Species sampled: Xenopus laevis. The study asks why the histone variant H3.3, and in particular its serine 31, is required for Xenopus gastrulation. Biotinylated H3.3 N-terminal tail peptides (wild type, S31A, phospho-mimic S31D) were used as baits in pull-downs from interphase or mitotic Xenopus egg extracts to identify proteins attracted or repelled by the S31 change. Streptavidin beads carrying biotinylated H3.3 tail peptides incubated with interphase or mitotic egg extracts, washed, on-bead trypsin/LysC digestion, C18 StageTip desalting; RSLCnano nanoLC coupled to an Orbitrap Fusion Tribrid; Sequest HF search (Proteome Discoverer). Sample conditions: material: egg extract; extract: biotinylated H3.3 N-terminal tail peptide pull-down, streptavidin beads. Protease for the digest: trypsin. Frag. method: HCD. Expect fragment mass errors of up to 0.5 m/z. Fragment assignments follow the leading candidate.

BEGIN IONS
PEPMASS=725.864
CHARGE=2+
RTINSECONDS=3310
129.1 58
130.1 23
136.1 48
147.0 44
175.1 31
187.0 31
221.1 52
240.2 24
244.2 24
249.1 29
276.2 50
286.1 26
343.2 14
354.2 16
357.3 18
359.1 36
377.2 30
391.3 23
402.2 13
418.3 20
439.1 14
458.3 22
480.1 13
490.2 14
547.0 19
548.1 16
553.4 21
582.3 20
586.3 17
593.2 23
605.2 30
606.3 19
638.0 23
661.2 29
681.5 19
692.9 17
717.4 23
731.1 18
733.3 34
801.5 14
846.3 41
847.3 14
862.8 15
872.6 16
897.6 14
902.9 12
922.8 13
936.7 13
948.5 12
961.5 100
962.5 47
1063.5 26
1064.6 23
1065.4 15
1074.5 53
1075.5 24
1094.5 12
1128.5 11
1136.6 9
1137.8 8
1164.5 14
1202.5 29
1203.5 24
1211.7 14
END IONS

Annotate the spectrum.
175.1 (y1 +R), 276.2 (y2 +T), 391.3 (y3 +D), 733.3 (y6 +QDV), 846.3 (y7 +L), 961.5 (y8 +D), 1074.5 (y9 +L), 1202.5 (y10 +Q), 249.1 (b2 +FT), 377.2 (b3 +Q), 359.1 (b3-H2O), 221.1 (a2), 490.2 (y4 or b4), 605.2 (y5 or b5), 847.3 (y7 M+1), 962.5 (y8 M+1), 1075.5 (y9 M+1), 1203.5 (y10 M+1)

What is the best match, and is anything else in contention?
{"FTQLDLQDVDTR": "very strong"}

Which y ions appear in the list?
y1, y2, y3, y6, y7, y8, y9 and y10.

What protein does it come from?
Structural maintenance of chromosomes protein 4 (smc4, P50532), residues 384 to 395; it is shared, with other genes numbering 3.